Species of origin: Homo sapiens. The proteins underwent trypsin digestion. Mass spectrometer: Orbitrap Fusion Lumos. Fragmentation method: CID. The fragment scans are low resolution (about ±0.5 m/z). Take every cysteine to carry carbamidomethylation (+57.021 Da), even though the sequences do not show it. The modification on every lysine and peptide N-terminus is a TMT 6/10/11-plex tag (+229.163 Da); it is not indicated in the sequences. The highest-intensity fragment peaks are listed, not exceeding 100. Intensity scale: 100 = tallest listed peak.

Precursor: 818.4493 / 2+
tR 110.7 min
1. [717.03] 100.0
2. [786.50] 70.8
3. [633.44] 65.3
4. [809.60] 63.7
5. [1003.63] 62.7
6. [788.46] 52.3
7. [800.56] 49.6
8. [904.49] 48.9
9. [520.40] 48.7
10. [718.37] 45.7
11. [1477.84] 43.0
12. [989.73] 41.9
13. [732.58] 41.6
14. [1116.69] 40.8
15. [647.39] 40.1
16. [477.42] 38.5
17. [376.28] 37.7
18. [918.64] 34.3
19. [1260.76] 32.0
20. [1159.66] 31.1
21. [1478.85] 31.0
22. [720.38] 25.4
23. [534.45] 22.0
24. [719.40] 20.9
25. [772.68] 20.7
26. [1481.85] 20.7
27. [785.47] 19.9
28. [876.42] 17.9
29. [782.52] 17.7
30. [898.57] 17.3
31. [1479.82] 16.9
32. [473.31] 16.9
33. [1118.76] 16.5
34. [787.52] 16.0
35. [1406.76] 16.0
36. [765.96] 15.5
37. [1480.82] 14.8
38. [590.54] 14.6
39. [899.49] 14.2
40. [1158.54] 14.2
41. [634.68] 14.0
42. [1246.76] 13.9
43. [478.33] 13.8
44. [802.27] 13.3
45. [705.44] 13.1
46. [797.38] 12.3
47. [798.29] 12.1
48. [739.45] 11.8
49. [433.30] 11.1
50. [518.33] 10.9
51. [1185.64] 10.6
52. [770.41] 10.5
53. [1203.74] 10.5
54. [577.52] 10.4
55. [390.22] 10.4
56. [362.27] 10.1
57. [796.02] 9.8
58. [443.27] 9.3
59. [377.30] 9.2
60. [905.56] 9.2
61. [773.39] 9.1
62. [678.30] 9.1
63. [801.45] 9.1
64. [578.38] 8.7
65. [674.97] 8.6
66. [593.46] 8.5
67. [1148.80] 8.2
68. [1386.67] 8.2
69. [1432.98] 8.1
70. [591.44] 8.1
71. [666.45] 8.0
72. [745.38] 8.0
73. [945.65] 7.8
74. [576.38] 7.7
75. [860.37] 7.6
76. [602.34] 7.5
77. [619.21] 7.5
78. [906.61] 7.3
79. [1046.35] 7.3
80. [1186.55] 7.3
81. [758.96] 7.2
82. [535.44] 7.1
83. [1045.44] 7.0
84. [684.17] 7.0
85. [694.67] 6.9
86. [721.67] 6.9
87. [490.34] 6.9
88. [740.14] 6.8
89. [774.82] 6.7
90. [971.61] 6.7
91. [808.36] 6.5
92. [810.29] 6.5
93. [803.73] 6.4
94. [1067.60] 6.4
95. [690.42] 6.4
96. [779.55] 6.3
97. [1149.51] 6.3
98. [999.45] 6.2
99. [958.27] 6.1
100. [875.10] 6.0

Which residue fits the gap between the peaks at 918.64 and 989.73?
They sit 71.09 apart, and that matches alanine (A) (residue mass 71.04).

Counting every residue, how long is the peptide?
Residue count: 10.

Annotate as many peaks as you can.
376.28 [y1 +K]; 433.30 [y2 +G]; 520.40 [y3 +S]; 633.44 [y4 +L]; 732.58 [y5 +V]; 918.64 [y6 +W]; 989.73 [y7 +A]; 1118.76 [y8 +E]; 1246.76 [y9 +Q]; 390.22 [b1 +C]; 518.33 [b2 +Q]; 647.39 [b3 +E]; 718.37 [b4 +A]; 904.49 [b5 +W]; 1003.63 [b6 +V]; 1116.69 [b7 +L]; 1203.74 [b8 +S]; 1260.76 [b9 +G]; 971.61 [y7-H2O]; 1185.64 [b8-H2O]; 362.27 [a1]; 490.34 [a2]; 690.42 [a4]; 809.60 [parent-H2O++]; 377.30 [y1 isotope]; 719.40 [b4 isotope]; 905.56 [b5 isotope]; 1186.55 [b8-H2O isotope]

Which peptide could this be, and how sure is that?
CQEAWVLSGK
Confidence: 0.99
Other candidates: -

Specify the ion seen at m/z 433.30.
Peak m/z 433.30 -> y2: the last 2 residues (GK), charge 1+.

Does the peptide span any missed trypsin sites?
None were missed.